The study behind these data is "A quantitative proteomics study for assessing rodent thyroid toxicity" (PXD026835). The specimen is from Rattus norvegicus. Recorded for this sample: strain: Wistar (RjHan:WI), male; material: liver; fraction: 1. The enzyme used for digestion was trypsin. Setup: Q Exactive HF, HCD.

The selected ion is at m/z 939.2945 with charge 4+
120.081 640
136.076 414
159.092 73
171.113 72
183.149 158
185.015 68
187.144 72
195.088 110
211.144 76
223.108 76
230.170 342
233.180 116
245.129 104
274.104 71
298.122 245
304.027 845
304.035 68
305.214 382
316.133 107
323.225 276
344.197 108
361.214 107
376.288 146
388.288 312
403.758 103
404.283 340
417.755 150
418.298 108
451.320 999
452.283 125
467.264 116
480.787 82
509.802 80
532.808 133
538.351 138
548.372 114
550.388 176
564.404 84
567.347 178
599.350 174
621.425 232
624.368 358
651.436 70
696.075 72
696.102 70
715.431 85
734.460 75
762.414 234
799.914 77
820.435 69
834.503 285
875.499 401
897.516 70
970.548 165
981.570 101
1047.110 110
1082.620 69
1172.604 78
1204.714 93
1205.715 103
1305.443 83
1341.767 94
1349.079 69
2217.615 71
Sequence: [TMTpro]-VYGPIFTLYLGMK[TMTpro]PFVVLHGYEAVK[TMTpro]
Probability: 90%
Precursor error: -1.7 ppm; Explained intensity: 42%; Bond coverage: 10 of 24; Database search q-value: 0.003; Protein match: Cytochrome P450 2C11 (Cyp2c11, P08683); Location: 60-84
Ion assignments: F immonium = 120.08, Y immonium = 136.08, cleaved tag = 305.21, int PFV = 344.20, a1 = 376.29, b1 = 404.28, y1 = 451.32, y2 = 550.39, b2 = 567.35, y3 = 621.43, b3 = 624.37, int LGMK[TMTpro] = 734.46, b5 = 834.50, y6 = 970.55, b6 = 981.57, b7 = 1082.62